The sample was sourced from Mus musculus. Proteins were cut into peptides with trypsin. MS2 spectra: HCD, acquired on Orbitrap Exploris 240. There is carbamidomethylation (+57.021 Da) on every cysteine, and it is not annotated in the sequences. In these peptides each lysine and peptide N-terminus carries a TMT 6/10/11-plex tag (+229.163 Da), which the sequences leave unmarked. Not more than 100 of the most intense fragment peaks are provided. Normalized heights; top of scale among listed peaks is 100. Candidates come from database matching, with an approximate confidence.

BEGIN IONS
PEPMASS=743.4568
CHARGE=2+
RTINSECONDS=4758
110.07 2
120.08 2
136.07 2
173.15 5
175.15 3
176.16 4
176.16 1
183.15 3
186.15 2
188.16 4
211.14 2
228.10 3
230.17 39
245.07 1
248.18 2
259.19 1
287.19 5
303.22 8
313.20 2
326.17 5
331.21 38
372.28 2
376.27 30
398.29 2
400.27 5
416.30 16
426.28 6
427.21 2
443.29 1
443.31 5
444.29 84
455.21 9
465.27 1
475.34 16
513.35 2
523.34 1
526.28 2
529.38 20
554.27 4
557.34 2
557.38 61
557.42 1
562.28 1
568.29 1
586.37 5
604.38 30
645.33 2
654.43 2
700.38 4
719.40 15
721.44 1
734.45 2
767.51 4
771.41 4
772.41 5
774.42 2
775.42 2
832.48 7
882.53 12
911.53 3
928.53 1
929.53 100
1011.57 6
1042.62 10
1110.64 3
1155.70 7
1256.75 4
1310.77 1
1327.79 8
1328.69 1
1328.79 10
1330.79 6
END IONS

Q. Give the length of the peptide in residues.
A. 9 residues in total.

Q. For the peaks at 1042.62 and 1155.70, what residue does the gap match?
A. Difference 113.08, in line with leucine or isoleucine (L/I) (residue mass 113.08).

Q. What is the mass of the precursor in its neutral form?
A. Neutral mass = 2 × (m/z − 1.00728) = 1484.899 Da.

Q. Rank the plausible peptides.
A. TLIPLDEVK
Confidence: 0.99
Other contenders: none

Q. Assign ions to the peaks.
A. 376.27 y1, 475.34 y2, 604.38 y3, 719.40 y4, 832.48 y5, 929.53 y6, 465.27 y6^2+, 1042.62 y7, 1155.70 y8, 331.21 b1, 444.29 b2, 557.38 b3, 654.43 b4, 767.51 b5, 882.53 b6, 1011.57 b7, 1110.64 b8, 586.37 y3-18, 911.53 y6-18, 426.28 b2-18, 303.22 a1, 416.30 a2, 529.38 a3, 734.45 precursor-18^2+, 183.15 int IP-28, 211.14 int IP, 245.07 int DE, 326.17 int PLD, 455.21 int PLDE, 554.27 int PLDEV, 230.17 cleaved tag

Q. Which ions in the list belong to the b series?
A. b1, b2, b3, b4, b5, b6, b7 and b8.

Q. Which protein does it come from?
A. Importin-4 (Ipo4, Q8VI75), residues 212 to 220.

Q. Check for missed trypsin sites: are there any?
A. None present.

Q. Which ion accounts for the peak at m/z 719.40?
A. The peak at m/z 719.40 is y4: the last 4 residues (DEVK), charge 1+.